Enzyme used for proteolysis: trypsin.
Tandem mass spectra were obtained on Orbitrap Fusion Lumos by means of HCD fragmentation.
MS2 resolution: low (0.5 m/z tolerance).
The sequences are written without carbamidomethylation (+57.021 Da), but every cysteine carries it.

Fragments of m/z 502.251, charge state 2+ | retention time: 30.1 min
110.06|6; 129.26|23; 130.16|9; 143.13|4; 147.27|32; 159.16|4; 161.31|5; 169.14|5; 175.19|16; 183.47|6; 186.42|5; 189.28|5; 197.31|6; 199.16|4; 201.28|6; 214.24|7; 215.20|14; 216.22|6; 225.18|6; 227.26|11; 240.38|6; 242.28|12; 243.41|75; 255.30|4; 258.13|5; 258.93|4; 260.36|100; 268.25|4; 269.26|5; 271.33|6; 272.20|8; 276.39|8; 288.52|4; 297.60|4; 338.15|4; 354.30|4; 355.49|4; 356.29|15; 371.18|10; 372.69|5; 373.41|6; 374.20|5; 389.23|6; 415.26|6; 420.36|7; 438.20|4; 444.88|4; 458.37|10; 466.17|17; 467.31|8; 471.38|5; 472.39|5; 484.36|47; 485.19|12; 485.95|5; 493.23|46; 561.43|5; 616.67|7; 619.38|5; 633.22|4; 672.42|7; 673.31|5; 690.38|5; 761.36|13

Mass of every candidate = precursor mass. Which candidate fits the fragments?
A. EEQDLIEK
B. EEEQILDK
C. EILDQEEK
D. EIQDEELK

D fits best. Matched b and y ions: 6 for A, 5 for B, 7 for C and 9 for D.

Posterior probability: 0.99
Fragment ions: y1-H2O at 129.26 | y1 at 147.27 | a2 at 215.20 | b2-H2O at 225.18 | y2-H2O at 242.28 | b2 at 243.41 | y2 at 260.36 | b3-NH3 at 354.30 | b3 at 371.18 | y3 at 389.23 | a4 at 458.37 | p-H2O^2 at 493.23 | y6 at 761.36